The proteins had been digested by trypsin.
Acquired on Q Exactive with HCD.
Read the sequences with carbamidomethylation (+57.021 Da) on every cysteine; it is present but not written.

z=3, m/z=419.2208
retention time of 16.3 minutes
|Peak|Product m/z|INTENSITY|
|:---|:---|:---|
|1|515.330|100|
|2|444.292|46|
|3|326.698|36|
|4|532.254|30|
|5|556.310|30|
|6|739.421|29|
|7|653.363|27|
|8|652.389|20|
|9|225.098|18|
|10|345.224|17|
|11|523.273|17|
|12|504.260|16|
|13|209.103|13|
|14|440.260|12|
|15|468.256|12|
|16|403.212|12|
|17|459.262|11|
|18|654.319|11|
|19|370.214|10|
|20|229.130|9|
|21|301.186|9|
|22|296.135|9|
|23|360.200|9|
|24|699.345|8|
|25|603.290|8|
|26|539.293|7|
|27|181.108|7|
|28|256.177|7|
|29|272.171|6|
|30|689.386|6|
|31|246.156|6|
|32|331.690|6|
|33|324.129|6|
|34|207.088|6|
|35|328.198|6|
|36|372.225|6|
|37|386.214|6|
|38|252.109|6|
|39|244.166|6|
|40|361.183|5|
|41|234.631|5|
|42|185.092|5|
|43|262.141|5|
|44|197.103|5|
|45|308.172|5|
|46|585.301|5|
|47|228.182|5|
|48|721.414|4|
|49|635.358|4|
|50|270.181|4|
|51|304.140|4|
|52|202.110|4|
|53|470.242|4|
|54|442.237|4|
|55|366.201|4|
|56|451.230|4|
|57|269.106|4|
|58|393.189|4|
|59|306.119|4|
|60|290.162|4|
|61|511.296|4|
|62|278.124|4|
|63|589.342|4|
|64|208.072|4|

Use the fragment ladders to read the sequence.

Precursor: m/z 419.2208; charge: 3+; neutral mass: 1254.641 Da.

y ladder from the C-terminus, baseline water + proton = 19.018:
y2 244.166: +225.148 = a gap, perhaps K + P
y3 301.186: +57.020 = G
y4 372.225: +71.039 = A
y5 459.262: +87.037 = S
y6 556.310: +97.048 = P
y7 653.363: +97.053 = P
Interval from the last y ion to the full peptide (MH+): 602.28 = unidentified residues

b ladder as read from the N-terminus, with a proton (1.007) as the base:
b2 256.177: +255.170 = a gap, perhaps R + V
b3 403.212: +147.035 = M(+15.99)
b4 532.254: +129.042 = E
b5 603.290: +71.036 = A

These steps get as far as [255.170]M(+15.99)EAPPSAG[225.148], leaving the gaps open.

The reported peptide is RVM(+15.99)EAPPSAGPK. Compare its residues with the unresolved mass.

255.170 Da is RV, whose residues add up to 255.170.
225.148 Da is PK, whose residues add up to 225.148.
Calculated mass 1254.639 Da; observed 1254.641 Da.

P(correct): 99%
Fragment assignments: 244.166 (y2), 301.186 (y3), 372.225 (y4), 459.262 (y5), 556.310 (y6), 653.363 (y7), 256.177 (b2), 403.212 (b3), 202.110 (b3^2), 532.254 (b4), 603.290 (b5), 635.358 (y7-18), 468.256 (b4-64), 539.293 (b5-64), 228.182 (a2), 504.260 (a4)